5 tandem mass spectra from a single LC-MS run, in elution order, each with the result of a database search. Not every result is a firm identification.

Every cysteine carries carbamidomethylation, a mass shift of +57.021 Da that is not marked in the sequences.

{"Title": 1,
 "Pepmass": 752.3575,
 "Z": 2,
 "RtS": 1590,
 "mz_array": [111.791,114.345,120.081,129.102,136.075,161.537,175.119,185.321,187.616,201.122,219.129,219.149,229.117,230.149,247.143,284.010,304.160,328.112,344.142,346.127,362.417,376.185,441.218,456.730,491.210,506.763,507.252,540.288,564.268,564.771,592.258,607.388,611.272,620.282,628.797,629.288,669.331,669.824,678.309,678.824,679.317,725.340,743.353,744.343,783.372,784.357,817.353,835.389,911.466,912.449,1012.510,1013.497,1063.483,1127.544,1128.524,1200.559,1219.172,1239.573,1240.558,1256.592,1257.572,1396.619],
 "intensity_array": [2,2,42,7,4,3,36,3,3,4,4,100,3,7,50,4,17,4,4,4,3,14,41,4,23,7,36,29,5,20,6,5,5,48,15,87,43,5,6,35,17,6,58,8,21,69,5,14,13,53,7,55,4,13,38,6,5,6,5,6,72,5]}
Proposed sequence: FVEDTKN(deam)EVHER
ID confidence: 99%
Monoisotopic mass: 1502.7001 Da; Mass error: +0.2 ppm; Order not fixed by the main ion series: none
Explained peaks: a2 = 219.149, y10++ = 629.288, y10 = 1257.572, y6 = 784.357, p-H2O++ = 743.353, y8 = 1013.497, y7 = 912.449, b2 = 247.143, y10-H2O++ = 620.282, y5 = 669.331, immonium F = 120.081, y3 = 441.218, y9 = 1128.524, y8++ = 507.252, y1 = 175.119, y11++ = 678.824, y4 = 540.288, b4 = 491.210, y9++ = 564.771, y2 = 304.160, b7 = 835.389, b3 = 376.185, int TK = 230.149, b10 = 1200.559, b5 = 592.258, y10-H2O = 1239.573, y10-NH3 = 1240.558, y11-H2O++ = 669.824, a5 = 564.268, int VE-CO = 201.122, b9 = 1063.483, y7++ = 456.730, int VED = 344.142, int VE = 229.117

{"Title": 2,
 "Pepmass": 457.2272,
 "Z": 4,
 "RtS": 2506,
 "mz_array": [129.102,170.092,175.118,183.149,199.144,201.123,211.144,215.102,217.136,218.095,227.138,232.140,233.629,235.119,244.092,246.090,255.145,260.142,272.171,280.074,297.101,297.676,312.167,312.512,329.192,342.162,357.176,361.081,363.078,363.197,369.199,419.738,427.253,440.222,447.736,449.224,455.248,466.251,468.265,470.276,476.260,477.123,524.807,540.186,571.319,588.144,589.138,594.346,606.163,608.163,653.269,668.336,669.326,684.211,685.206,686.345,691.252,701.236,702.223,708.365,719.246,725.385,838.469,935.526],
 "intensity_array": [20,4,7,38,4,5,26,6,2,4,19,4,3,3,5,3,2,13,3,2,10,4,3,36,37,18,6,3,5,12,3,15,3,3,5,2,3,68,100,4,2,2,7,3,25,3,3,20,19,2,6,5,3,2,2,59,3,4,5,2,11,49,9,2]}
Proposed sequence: NM(ox)CNELLPIMKPHGR
ID confidence: 99%
Monoisotopic mass: 1824.8797 Da; Mass error: -0.0 ppm; Order not fixed by the main ion series: N1-L6
Explained peaks: y8++ = 468.265, y4 = 466.251, y6 = 725.385, int LP-CO = 183.149, y8+++ = 312.512, int LP = 211.144, y5 = 594.346, y7++ = 419.738, int MK = 260.142, y6++ = 363.197, y7 = 838.469, y9++ = 524.807, y1 = 175.118, int NEL = 357.176, int NE = 244.092, y2 = 232.140, y5++ = 297.676, int PIMK = 470.276, y3 = 369.199, y4++ = 233.629, int PH = 235.119, y8 = 935.526, y4-NH3 = 449.224, y6-NH3 = 708.365

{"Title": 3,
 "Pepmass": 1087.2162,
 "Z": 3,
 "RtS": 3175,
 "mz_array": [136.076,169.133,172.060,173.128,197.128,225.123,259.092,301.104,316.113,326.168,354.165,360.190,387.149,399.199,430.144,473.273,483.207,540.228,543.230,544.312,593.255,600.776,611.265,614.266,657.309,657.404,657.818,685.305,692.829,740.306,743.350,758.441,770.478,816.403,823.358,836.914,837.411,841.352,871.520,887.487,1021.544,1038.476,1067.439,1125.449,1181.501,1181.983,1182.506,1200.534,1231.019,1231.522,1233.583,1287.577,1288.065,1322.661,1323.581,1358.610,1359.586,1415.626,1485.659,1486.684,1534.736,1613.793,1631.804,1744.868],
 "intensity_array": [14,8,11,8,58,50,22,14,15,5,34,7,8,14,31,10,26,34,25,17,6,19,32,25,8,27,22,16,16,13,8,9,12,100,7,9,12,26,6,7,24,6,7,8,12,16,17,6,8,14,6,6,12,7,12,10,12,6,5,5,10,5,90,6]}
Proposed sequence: (ac)-TVEEGAETPVYLALLPPDATEPQGQLVHDK
ID confidence: 60%
Explained peaks: y15++ = 816.403, y15 = 1631.804, int PV = 197.128, b2-H2O = 225.123, b3-H2O = 354.165, b5-H2O = 540.228, b6-H2O = 611.265, b8-H2O = 841.352, b4-H2O = 483.207, y9 = 1021.544, int EE = 259.092, int PVYLA = 544.312, int EEG = 316.113, immonium Y = 136.076, y3 = 399.199, b7-H2O = 740.306, y14 = 1534.736, int PVYL = 473.273, int PV-CO = 169.133, int EEGA = 387.149, y12 = 1322.661, int PVY = 360.190, y16 = 1744.868, b11-H2O = 1200.534, y15-H2O = 1613.793

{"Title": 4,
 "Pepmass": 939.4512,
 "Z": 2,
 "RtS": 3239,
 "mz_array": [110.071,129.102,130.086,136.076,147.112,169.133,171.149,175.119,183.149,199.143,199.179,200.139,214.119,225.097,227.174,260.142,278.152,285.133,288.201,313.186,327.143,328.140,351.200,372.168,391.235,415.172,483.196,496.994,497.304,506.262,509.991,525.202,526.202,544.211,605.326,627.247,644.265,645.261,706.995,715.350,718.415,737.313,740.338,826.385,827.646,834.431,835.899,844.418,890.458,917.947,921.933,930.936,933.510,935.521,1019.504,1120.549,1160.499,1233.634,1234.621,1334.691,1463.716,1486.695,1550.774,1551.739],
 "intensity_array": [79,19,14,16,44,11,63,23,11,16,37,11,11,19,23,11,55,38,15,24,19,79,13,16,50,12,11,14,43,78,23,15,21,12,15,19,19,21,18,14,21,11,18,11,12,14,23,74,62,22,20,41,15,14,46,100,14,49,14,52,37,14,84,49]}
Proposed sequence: (carb)-FHSETLTEGDLVDLMK
ID confidence: 99%
Monoisotopic mass: 1876.8877 Da; Mass error: +0.1 ppm; Order not fixed by the main ion series: G9-D10
Explained peaks: y10 = 1120.549, y14 = 1550.774, b2 = 328.140, immonium H = 110.071, y4 = 506.262, y15++ = 844.418, y8 = 890.458, y2 = 278.152, y12 = 1334.691, y3 = 391.235, y11 = 1233.634, y9 = 1019.504, y1 = 147.112, p-NH3++ = 930.936, y13 = 1463.716, y15-NH3++ = 835.899, y6 = 718.415, b5 = 645.261, b4-H2O = 526.202, b5-H2O = 627.247, y1-H2O = 129.102, int HS = 225.097, b6-H2O = 740.338, y5 = 605.326, y1-NH3 = 130.086, b4 = 544.211, b3 = 415.172, y2-H2O = 260.142

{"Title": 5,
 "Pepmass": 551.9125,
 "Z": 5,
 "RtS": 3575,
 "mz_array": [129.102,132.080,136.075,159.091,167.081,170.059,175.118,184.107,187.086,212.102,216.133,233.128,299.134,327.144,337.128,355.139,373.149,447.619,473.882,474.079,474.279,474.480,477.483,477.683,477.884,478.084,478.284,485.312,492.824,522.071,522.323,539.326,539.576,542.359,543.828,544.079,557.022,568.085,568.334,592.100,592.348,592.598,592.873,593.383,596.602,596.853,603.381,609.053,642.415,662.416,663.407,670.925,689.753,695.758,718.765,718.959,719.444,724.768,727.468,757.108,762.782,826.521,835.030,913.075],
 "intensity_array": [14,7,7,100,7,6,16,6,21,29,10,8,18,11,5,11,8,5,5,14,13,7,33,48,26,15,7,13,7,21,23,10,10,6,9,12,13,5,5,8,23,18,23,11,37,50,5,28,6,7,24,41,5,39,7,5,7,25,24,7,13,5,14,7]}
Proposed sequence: EGWPNSPYGVSKLGVTVLSRILARR
ID confidence: 99%
Monoisotopic mass: 2754.5293 Da; Mass error: -1.2 ppm; Order not fixed by the main ion series: E1-W3, G9-V10, S11-K12, V15-T16, L18-R24
Explained peaks: immonium W = 159.091, y22^5 M+1 = 477.683, y12++ = 670.925, y19+++ = 695.758, y22^5 = 477.483, int PN = 212.102, y17+++ = 609.053, y22^5 M+2 = 477.884, y20+++ = 724.768, y13++ = 727.468, y18+++ = 663.407, int PNS = 299.134, y1 = 175.118, y22^5 M+3 = 478.084, y15++ = 835.030, y15+++ = 557.022, y21+++ = 762.782, y13+++ = 485.312, b3-H2O = 355.139, int SK = 216.133, b3 = 373.149, y17++ = 913.075, y12-NH3++ = 662.416, y8++ = 492.824, immonium Y = 136.075, y11++ = 642.415, int PN-CO = 184.107, y9++ = 542.359, y12+++ = 447.619, y13-NH3++ = 718.959, y15-NH3++ = 826.521

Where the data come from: Biological source: Homo sapiens. Digested with trypsin. Which fragmentation method? HCD.